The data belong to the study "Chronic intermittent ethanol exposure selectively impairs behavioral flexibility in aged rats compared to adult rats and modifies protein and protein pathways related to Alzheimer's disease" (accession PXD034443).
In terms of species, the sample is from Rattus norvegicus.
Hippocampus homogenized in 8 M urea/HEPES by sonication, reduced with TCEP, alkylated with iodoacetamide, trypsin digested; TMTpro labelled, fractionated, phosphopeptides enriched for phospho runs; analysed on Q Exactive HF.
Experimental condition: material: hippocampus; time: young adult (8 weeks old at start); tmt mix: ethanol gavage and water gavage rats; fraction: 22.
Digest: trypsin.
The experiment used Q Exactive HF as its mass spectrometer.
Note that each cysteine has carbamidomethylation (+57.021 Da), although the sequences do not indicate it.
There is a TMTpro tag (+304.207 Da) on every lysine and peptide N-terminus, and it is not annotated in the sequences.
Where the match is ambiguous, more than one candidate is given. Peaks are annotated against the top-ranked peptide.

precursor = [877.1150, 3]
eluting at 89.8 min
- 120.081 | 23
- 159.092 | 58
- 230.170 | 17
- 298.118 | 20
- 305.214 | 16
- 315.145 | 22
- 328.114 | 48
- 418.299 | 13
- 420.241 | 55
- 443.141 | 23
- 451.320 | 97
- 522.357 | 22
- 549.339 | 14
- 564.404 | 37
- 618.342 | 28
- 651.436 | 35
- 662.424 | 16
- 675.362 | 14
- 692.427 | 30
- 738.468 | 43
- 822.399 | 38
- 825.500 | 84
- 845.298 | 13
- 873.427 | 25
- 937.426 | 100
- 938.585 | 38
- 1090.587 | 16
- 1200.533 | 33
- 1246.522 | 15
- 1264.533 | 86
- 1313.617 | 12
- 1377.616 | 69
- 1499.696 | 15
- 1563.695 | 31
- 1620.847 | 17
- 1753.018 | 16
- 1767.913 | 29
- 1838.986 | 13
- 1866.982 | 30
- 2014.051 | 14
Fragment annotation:
- y(1), 451.32
- y(2), 564.40
- y(3), 651.44
- y(4), 738.47
- y(5), 825.50
- y(6), 938.59
- b(1), 420.24
- b(3), 618.34
- b(4), 675.36
- b(5), 822.40
- b(6), 937.43
- b(9), 1264.53
- b(10), 1377.62
- b(11), 1563.70
- b(6)-CH4SO, 873.43
- b(9)-CH4SO, 1200.53
- b(9)-H2O, 1246.52
- b(10)-CH4SO, 1313.62
- b(11)-CH4SO, 1499.70
- internal WQ, 315.15
- internal DPD, 328.11
- internal DPDD, 443.14
- W immonium, 159.09
- tag ion, 305.21
Rank 1: DPTGM[+15.9949]DPDDIWQLSSSLK (confidence 99%)
Calculated mass: 2628.3238 Da
Precursor error: -0.3 ppm
Share of listed intensity explained: 77%
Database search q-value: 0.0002
Source protein: Signal peptidase complex subunit 2 (Spcs2, D3ZD11)
Position in protein: 147-164
Species: Rattus norvegicus
Neutral mass: 2628.323 Da
Order not shown by the fragments: P2-T3, P7-D9